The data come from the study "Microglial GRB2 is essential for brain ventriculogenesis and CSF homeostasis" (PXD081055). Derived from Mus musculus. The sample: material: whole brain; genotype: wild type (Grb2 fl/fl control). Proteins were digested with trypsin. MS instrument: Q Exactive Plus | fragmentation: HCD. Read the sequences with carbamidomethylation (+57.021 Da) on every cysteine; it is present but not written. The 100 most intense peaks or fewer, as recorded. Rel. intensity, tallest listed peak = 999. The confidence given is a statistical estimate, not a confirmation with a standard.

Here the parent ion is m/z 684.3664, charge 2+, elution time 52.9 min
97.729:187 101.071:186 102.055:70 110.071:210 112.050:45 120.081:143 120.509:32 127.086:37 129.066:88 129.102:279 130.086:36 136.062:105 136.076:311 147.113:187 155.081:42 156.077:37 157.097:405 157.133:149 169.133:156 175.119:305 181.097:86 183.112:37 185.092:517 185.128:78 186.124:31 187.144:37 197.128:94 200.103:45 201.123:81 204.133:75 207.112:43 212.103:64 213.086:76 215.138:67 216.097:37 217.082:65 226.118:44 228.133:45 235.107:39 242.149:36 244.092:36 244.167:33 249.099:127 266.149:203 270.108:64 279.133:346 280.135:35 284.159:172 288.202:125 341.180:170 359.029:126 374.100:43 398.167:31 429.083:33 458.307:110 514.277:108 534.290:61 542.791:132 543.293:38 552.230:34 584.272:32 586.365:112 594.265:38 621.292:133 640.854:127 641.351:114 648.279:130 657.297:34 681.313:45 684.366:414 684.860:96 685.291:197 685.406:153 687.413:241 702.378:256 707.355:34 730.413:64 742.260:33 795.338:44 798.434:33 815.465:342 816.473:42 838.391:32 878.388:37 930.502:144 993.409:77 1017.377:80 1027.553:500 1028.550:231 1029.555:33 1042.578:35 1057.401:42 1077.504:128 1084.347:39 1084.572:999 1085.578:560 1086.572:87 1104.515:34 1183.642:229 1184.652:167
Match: SPVGPDQTQAVIR [very high, 99%]
Modified residues: none | Formula: C58H98N18O20 | Calculated mass: 1366.7205 Da | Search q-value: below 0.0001 | Protein: PI-PLC X domain-containing protein 2 (Plcxd2, B2RXA1) | Observed mass: 1366.718 Da | Order not shown by the fragments: A10-V11
Ion assignments: y10 = 1084.572; y10 M+1 = 1085.578; b2 = 185.092; y9 = 1027.553; precursor²⁺ = 684.366; a2 = 157.097; y7 = 815.465; y1 = 175.119; y6 = 687.413; y9 M+1 = 1028.550; y11 = 1183.642; b3-H2O = 266.149; immonium Q = 101.071; b3 = 284.159; b4 = 341.180; y11 M+1 = 1184.652; internal PV-CO = 169.133; y8 = 930.502; y10²⁺ = 542.791; y12²⁺ = 640.854; y2 = 288.202; y12²⁺ M+1 = 641.351; y5 = 586.365; y4 = 458.307; y9²⁺ = 514.277; internal PV = 197.128; y10 M+2 = 1086.572; internal PD = 213.086; internal GPD = 270.108; internal QA = 200.103; b7 = 681.313; internal GP = 155.081; y7 M+1 = 816.473; y10²⁺ M+1 = 543.293; internal GP-CO = 127.086; internal DQ-CO = 216.097; internal DQ = 244.092; y9 M+2 = 1029.555; internal GPDQ = 398.167